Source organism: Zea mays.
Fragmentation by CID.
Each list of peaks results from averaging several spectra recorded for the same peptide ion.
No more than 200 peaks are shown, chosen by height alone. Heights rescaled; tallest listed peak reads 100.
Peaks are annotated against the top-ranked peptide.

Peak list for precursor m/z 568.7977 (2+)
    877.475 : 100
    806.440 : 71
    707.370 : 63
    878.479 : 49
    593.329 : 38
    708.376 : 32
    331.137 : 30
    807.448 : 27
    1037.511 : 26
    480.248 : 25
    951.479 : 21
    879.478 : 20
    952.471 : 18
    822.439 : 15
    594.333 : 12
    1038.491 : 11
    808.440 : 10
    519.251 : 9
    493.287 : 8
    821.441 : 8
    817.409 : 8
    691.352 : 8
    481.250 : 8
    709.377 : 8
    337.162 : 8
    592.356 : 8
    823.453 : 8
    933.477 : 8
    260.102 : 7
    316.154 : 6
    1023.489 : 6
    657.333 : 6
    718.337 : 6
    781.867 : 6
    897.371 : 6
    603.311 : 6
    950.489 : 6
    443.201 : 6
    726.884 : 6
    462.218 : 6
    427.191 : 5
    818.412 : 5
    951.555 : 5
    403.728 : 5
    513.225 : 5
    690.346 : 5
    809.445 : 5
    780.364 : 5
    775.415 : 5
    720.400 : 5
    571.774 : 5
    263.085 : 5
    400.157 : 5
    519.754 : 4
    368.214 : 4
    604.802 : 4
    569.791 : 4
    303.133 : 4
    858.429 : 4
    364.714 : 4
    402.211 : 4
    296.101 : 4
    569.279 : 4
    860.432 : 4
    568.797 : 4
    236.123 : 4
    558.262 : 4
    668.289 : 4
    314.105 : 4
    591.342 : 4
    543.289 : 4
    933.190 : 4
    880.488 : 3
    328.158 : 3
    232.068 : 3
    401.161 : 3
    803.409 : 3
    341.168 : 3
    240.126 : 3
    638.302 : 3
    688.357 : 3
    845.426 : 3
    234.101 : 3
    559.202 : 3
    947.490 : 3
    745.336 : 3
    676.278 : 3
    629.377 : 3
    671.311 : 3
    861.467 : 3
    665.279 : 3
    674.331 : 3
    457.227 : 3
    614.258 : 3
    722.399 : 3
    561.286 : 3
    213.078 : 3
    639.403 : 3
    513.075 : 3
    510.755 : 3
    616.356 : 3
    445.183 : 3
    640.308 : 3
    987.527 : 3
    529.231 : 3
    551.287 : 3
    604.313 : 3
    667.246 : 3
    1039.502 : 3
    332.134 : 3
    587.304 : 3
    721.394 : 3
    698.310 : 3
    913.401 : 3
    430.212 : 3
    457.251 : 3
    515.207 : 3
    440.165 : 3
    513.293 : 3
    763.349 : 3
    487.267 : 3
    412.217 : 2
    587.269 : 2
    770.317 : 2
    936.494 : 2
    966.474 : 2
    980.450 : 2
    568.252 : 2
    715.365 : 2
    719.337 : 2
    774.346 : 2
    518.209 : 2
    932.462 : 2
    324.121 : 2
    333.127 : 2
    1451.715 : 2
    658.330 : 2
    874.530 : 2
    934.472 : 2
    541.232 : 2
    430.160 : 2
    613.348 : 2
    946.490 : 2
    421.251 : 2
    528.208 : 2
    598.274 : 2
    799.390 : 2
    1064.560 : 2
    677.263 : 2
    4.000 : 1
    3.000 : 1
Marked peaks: 480.25 y4, 593.33 y5 +L, 707.37 y6 +N, 806.44 y7 +V, 403.73 y7(2+), 877.48 y8 +A, 1037.51 y9 +C[Carbamidomethyl], 519.25 y9(2+), 260.10 b2 +VC[Carbamidomethyl], 331.14 b3 +A, 430.21 b4 +V, 657.33 b6 +NL, 316.15 y3-17, 690.35 y6-17, 860.43 y8-17, 640.31 b6-17, 402.21 a4, 232.07 C[Carbamidomethyl]A internal, 445.18 C[Carbamidomethyl]AVN internal, 332.13 b3 M+1, 481.25 y4 M+1, 519.75 y9(2+) M+1, 594.33 y5 M+1, 658.33 b6 M+1, 708.38 y6 M+1, 709.38 y6 M+2, 807.45 y7 M+1, 808.44 y7 M+2, 809.45 y7 M+3, 878.48 y8 M+1, 879.48 y8 M+2, 880.49 y8 M+3
Best candidate: VC[Carbamidomethyl]AVNLFSAR, probability 99%
Modified residues: carbamidomethylation on C2; Elemental formula: C49H81N15O14S; Intensity explained: 55%; Bonds covered: 6 of 9